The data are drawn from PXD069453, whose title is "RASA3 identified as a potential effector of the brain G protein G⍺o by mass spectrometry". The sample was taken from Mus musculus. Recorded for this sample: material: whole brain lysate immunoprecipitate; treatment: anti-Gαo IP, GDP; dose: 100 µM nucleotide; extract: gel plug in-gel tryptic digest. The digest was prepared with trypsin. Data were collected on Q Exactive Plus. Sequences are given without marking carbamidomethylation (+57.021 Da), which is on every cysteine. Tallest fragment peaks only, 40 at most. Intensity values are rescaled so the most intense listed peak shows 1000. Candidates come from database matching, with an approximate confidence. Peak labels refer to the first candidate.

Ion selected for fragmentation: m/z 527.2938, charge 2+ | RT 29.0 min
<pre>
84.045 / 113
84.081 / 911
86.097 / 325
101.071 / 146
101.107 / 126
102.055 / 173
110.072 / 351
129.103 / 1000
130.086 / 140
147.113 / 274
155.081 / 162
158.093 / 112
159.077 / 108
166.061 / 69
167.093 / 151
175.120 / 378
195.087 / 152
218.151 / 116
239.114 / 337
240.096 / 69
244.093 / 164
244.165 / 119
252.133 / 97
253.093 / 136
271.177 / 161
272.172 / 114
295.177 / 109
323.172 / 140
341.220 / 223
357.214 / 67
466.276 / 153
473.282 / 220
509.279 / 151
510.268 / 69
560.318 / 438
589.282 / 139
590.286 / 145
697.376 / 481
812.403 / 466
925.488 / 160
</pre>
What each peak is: 175.120 = y1+ +R | 473.282 = y5+ | 560.318 = y6+ +S | 697.376 = y7+ +H | 812.403 = y8+ +D | 925.488 = y9+ +L | 357.214 = b3+ +KLD | 158.093 = y1-NH3+ | 101.107 = a1+ | 84.081 = imm(K-NH3) | 86.097 = imm(L/I) | 110.072 = imm(H)
What it could be:
  KLDHSGLGAR (confident, 99%)
Mods: none
Molecular formula: C44H76N16O14
Theoretical neutral mass: 1052.5727 Da
Bonds covered: 6 of 9
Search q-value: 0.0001
Organism: Mus musculus
Order not fixed by the main ion series: G6-A9